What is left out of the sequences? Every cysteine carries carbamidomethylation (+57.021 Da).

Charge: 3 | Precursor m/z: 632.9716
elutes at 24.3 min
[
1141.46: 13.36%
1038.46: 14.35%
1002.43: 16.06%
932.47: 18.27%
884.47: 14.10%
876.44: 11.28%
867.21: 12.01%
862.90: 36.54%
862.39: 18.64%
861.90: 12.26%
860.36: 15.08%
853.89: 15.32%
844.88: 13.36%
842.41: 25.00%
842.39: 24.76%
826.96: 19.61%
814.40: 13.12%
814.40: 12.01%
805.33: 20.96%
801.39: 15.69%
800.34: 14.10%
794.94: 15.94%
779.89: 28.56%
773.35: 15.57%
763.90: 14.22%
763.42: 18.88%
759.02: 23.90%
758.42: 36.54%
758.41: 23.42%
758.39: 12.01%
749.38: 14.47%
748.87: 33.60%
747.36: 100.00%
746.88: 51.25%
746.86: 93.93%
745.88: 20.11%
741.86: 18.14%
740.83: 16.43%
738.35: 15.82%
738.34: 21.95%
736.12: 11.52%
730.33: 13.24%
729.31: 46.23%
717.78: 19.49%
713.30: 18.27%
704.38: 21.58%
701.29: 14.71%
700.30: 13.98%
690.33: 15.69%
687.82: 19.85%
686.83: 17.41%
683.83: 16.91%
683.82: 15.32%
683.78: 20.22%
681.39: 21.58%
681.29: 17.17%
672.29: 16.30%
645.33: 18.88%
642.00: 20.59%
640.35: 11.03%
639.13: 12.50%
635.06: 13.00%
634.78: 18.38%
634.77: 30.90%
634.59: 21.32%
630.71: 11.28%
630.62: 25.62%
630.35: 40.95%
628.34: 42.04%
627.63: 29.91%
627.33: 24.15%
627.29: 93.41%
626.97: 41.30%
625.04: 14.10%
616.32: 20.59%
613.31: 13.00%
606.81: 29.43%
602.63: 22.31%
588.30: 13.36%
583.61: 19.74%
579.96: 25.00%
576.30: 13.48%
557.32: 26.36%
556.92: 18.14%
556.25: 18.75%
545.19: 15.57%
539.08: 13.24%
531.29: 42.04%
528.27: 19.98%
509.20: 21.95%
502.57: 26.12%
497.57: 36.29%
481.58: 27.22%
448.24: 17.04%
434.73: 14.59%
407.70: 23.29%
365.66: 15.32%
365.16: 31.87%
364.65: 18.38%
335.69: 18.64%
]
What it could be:
#1 CSRPGNGICHQVNLER (prob. 99%)
Modified residues: only the fixed ones
Monoisotopic mass: 1895.8843 Da
Share of listed intensity explained: 26%
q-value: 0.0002
Protein's organism: Candidatus Lokiarchaeum
Residues the ladder does not order: C1-R3, P4-N6, L14-E15
Identified fragments: 365.16 -> b(7)^2, 448.24 -> y(7)^2, 531.29 -> y(4), 613.31 -> y(10)^2, 626.97 -> prec-H2O^3, 627.29 -> prec-NH3^3, 630.35 -> y(5), 672.29 -> b(6), 683.82 -> b(12)^2, 690.33 -> y(12)-NH3^2, 729.31 -> b(7), 740.83 -> b(13)^2, 747.36 -> y(13)^2, 758.41 -> y(6), 814.40 -> a(8), 842.39 -> b(8), 861.90 -> b(15)^2, 1002.43 -> b(9), 1038.46 -> y(8)-NH3

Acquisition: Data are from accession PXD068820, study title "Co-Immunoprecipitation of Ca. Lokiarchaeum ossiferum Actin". Sample species: Candidatus Lokiarchaeum ossiferum. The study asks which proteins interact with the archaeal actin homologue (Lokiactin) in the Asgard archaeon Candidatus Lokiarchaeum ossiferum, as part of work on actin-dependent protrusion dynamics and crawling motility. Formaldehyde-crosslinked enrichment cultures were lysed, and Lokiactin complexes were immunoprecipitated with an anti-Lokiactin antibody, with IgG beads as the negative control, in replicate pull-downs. Experimental condition: material: formaldehyde-crosslinked cell lysate; treatment: IgG beads (control); extract: immunoprecipitation, on-bead digest. The proteins underwent trypsin digestion. Acquisition was done on timsTOF HT.